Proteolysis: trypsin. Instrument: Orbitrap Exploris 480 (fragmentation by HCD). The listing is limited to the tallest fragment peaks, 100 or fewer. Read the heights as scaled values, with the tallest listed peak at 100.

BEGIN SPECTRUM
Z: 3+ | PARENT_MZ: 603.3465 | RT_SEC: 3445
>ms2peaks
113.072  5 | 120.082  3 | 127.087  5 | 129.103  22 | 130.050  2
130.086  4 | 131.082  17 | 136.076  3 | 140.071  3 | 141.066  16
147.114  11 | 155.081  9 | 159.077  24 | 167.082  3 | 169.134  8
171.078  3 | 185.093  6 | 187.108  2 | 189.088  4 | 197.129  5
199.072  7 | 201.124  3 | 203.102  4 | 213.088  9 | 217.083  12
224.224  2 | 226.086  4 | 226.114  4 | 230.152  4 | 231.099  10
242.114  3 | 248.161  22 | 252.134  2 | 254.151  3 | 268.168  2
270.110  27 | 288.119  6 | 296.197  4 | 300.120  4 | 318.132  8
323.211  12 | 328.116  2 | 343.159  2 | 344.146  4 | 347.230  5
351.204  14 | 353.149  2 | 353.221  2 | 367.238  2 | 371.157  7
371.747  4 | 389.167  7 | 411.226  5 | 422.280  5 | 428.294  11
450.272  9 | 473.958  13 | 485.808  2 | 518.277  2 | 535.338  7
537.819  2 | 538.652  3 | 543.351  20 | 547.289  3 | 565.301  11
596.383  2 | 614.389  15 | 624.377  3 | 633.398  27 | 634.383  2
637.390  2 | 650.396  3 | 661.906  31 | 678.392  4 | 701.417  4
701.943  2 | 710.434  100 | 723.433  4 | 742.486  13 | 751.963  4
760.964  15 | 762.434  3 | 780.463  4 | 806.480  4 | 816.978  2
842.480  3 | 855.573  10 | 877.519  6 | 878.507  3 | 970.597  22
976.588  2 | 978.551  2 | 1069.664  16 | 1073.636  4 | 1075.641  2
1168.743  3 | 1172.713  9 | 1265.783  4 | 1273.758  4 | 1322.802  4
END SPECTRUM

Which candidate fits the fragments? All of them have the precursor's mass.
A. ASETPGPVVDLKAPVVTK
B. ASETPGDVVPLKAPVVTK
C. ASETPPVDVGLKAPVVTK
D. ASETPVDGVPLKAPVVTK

Select A (ASETPGPVVDLKAPVVTK). Matched b and y ions per candidate: 23 for A, 18 for B, 16 for C and 16 for D.

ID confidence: 0.99
Annotated peaks:
* 127.087 = internal PG-CO
* 129.103 = y1-H2O
* 130.086 = y1-NH3
* 131.082 = a2
* 141.066 = b2-H2O
* 147.114 = y1
* 155.081 = internal PG
* 159.077 = b2
* 169.134 = internal PV-CO
* 189.088 = internal SE-CO
* 197.129 = internal PV
* 199.072 = internal SE-H2O
* 201.124 = internal VT
* 203.102 = internal ET-CO
* 213.088 = internal ET-H2O
* 217.083 = internal SE
* 230.152 = y2-H2O
* 231.099 = internal ET
* 248.161 = y2
* 252.134 = internal PGP
* 254.151 = internal GPV
* 268.168 = internal APV
* 270.110 = b3-H2O
* 288.119 = b3
* 296.197 = internal PVV
* 300.120 = internal SET-H2O
* 318.132 = internal SET
* 347.230 = y3
* 351.204 = internal PGPV
* 353.221 = internal GPVV
* 367.238 = internal APVV
* 371.157 = b4-H2O
* 371.747 = y7(2+)
* 389.167 = b4
* 411.226 = internal PVVD
* 428.294 = y8(2+)
* 450.272 = internal PGPVV
* 485.808 = y9(2+)
* 535.338 = y10(2+)
* 543.351 = y5
* 565.301 = internal PGPVVD
* 596.383 = y6-H2O
* 614.389 = y6
* 633.398 = y12(2+)
* 661.906 = y13(2+)
* 710.434 = y14(2+)
* 742.486 = y7
* 751.963 = y15-H2O(2+)
* 760.964 = y15(2+)
* 816.978 = y16-NH3(2+)
* 855.573 = y8
* 970.597 = y9
* 1069.664 = y10
* 1168.743 = y11
* 1265.783 = y12
* 1322.802 = y13